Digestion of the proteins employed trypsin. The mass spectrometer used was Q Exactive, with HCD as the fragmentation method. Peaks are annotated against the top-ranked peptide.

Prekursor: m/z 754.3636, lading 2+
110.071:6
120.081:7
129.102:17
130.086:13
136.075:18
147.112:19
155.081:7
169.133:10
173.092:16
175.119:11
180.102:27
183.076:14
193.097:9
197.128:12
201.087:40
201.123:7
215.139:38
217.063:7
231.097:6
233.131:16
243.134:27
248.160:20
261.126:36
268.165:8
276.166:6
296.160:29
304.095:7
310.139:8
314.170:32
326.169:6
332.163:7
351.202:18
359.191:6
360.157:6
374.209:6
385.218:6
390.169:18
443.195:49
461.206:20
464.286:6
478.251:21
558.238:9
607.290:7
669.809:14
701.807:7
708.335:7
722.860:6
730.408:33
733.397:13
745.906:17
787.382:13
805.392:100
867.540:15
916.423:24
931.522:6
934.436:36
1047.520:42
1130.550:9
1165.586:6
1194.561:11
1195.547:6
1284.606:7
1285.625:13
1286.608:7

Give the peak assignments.
147.112 -> y_1+ +K, 248.160 -> y_2+ +T, 478.251 -> y_4+ +TE, 607.290 -> y_5+ +E, 708.335 -> y_6+ +T, 805.392 -> y_7+ +P, 934.436 -> y_8+ +E, 1047.520 -> y_9+ +I, 1194.561 -> y_10+ +M[Oxidation], 201.087 -> b_2+ +EA, 314.170 -> b_3+ +L, 461.206 -> b_4+ +M[Oxidation], 129.102 -> y_1-H2O+, 130.086 -> y_1-NH3+, 359.191 -> y_3-H2O+, 787.382 -> y_7-H2O+, 916.423 -> y_8-H2O+, 1130.550 -> y_10-CH4SO+, 183.076 -> b_2-H2O+, 296.160 -> b_3-H2O+, 443.195 -> b_4-H2O+, 173.092 -> a_2+, 215.139 -> int(IE-CO), 231.097 -> int(TE), 233.131 -> int(LM[Oxidation]-CO), 243.134 -> int(IE), 261.126 -> int(LM[Oxidation]), 332.163 -> int(ALM[Oxidation]), 374.209 -> int(LM[Oxidation]I), 390.169 -> int(M[Oxidation]IE), 558.238 -> int(PTETE)

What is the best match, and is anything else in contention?
EALM[Oxidation]IEPTETETK
Probability correct: 99%
Not ruled out: none

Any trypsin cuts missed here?
Zero missed sites.

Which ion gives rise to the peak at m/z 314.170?
The peak at m/z 314.170 is assigned to b_3+, which represents the first 3 residues (EAL), charge 1+.

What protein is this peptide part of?
Probable glycine dehydrogenase (decarboxylating) subunit 2 (gcvPB, B5Y9D3, Coprothermobacter proteolyticus), residues 419 to 431.